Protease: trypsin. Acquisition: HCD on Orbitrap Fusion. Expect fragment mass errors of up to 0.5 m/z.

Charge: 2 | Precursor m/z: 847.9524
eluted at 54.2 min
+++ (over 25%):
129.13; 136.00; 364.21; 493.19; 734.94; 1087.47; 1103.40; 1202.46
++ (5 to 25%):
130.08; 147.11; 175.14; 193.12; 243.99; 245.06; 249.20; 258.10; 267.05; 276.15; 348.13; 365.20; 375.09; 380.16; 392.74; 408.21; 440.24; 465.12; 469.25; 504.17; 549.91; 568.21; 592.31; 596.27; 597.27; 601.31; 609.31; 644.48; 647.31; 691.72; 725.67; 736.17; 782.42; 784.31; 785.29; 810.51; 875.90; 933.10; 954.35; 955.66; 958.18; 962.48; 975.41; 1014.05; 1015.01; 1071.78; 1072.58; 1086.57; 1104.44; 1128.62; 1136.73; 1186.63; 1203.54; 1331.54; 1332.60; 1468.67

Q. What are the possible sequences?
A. LLHEVQELTQEVEK (99%)

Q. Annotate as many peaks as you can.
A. 129.13: y1-H2O; 147.11: y1; 258.10: y2-H2O; 276.15: y2; 364.21: b3; 365.20: b3 13C; 375.09: y3; 493.19: b4; 504.17: y4; 592.31: b5; 596.27: b10++; 734.94: y12++; 962.48: b8; 975.41: y8; 1103.40: y9; 1104.44: y9 13C; 1202.46: y10; 1203.54: y10 13C; 1331.54: y11; 1468.67: y12

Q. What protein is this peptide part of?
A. Dynactin subunit 2-A (dctn2-a, Q66J30), residues 106 to 119; the same sequence is also encoded elsewhere (other genes: 5).

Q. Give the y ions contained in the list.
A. y1, y2, y3, y4, y8, y9, y10, y11 and y12.

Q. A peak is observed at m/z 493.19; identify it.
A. The peak at m/z 493.19 is the ion b4, which here means the first 4 residues (LLHE), charge 1+.